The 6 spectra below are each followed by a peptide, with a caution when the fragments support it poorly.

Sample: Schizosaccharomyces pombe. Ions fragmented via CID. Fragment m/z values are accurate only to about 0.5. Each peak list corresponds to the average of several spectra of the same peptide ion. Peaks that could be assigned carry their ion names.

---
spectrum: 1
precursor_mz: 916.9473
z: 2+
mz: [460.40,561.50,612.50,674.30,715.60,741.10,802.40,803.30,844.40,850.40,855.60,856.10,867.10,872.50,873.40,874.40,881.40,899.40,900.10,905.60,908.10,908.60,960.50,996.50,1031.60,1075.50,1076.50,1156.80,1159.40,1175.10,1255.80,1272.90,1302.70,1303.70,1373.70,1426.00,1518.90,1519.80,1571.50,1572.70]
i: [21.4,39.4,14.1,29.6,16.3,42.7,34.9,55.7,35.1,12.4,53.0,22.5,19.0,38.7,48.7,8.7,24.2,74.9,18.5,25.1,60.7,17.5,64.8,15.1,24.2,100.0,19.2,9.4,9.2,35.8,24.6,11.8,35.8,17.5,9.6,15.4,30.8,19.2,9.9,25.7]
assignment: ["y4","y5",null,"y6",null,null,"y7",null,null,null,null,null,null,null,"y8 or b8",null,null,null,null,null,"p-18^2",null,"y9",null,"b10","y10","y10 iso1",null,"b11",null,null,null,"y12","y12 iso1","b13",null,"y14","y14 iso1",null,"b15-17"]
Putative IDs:
1. QSVSEQVDSAQLTSEPK	high
Molecular formula: C75H125N21O32 | Share of listed intensity explained: 50% | Backbone bonds with an ion: 8 of 16 | Species: Schizosaccharomyces pombe

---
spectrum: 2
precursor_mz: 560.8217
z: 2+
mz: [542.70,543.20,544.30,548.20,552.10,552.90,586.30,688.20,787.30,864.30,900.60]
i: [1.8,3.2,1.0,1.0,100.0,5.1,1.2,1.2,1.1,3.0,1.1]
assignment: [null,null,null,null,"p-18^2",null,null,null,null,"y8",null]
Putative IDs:
1. QKYDAVVLGK	low

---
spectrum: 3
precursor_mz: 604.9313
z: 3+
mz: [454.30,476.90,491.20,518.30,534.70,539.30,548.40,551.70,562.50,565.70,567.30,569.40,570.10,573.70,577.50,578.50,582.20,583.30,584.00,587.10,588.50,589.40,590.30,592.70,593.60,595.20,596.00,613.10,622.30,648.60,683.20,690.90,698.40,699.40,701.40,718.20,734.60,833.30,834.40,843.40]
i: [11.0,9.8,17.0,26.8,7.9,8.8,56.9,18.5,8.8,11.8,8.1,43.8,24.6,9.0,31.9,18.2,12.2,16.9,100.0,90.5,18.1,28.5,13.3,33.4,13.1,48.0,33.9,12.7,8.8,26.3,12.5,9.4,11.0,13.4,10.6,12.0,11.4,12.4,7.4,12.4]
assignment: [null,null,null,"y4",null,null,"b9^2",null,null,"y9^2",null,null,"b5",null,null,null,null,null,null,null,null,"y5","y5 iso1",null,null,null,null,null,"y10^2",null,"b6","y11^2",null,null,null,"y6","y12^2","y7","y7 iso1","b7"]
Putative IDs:
1. Q(pyro)SFSHLC(cam)HDEAPM(ox)VR	high
Molecular formula: C76H113N23O25S2 | Share of listed intensity explained: 28% | Backbone bonds with an ion: 9 of 14 | Species: Schizosaccharomyces pombe

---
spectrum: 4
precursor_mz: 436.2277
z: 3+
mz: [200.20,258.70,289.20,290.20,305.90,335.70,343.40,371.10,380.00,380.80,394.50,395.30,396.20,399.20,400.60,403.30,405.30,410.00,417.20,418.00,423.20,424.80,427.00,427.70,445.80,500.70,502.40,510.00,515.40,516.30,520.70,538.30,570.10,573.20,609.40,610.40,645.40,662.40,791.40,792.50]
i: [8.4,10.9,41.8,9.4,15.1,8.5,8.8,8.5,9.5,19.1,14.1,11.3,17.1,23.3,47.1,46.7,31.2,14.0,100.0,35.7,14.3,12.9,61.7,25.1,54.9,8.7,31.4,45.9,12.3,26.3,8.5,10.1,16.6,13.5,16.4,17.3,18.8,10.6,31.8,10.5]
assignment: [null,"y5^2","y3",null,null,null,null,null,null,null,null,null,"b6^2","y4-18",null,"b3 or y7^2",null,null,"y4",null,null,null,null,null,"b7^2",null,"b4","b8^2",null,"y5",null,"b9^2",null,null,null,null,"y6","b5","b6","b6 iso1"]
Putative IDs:
1. RVFVC(cam)EVQGGR	high
Molecular formula: C55H91N19O16S | Share of listed intensity explained: 52% | Backbone bonds with an ion: 6 of 10 | Species: Schizosaccharomyces pombe

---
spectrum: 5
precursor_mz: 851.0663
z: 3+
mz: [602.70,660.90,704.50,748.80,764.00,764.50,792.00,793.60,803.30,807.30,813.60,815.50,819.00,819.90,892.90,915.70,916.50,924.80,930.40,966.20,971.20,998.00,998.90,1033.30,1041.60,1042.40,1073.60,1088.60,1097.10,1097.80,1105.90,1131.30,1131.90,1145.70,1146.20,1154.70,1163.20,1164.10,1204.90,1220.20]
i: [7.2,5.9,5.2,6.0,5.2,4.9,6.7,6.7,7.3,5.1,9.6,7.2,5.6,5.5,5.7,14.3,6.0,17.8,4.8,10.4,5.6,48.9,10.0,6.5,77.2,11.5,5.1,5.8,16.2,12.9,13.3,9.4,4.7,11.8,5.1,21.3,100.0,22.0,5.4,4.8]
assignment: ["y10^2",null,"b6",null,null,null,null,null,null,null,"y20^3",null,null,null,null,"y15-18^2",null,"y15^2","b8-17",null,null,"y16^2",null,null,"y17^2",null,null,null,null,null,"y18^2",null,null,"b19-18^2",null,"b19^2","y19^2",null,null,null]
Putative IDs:
1. LLDQSFQDWVDTVM(ox)M(ox)EISHPK	fairly high
Molecular formula: C112H171N27O37S2 | Share of listed intensity explained: 61% | Backbone bonds with an ion: 8 of 20 | Species: Schizosaccharomyces pombe

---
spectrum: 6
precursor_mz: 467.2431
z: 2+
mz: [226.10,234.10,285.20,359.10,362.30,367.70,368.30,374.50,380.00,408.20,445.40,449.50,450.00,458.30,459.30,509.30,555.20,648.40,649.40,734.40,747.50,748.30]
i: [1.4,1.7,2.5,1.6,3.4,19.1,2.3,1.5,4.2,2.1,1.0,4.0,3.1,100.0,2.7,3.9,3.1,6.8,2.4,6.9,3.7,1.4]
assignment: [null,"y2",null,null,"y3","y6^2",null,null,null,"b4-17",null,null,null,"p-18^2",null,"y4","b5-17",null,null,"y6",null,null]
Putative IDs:
1. QAPQFQSK	high
Molecular formula: C41H64N12O13 | Share of listed intensity explained: 78% | Backbone bonds with an ion: 4 of 7 | Species: Schizosaccharomyces pombe